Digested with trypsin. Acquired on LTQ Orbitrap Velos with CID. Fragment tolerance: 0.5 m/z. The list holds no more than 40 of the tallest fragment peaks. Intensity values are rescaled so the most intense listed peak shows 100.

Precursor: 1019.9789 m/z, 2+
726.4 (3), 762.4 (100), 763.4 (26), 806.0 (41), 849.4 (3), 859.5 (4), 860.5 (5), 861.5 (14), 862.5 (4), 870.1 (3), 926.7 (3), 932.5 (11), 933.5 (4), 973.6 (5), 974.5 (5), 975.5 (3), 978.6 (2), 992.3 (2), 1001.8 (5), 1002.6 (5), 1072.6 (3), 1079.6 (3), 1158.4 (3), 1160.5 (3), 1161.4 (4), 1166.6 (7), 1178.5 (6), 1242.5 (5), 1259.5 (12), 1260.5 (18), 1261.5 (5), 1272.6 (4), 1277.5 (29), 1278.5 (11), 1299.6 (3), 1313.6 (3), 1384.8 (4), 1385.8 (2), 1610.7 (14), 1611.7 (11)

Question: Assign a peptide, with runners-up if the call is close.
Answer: DANGAPEAM(+15.99)SFAVPFTELR - 99%

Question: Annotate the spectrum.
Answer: y6 = 762.4; y7 = 861.5; y8 = 932.5; y9 = 1079.6; y10 = 1166.6; y11 = 1313.6; y12 = 1384.8; y14 = 1610.7; y14^2+ = 806.0; y16^2+ = 870.1; b12 = 1178.5; b13 = 1277.5; b12-H2O = 1160.5; b12-NH3 = 1161.4; b13-H2O = 1259.5; b13-NH3 = 1260.5; y6 iso1 = 763.4; y7 iso1 = 862.5; y8 iso1 = 933.5; b13-NH3 iso1 = 1261.5; b13 iso1 = 1278.5; y12 iso1 = 1385.8; y14 iso1 = 1611.7

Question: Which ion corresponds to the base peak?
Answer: The m/z 762.4 peak is y6, meaning the last 6 residues (PFTELR), charge 1+.

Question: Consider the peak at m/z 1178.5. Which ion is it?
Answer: The peak at m/z 1178.5 is assigned to b12, which represents the first 12 residues (DANGAPEAMSFA), charge 1+.

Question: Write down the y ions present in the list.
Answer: y6, y7, y8, y9, y10, y11, y12, y14 and y16.

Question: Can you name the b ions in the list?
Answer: b12 and b13.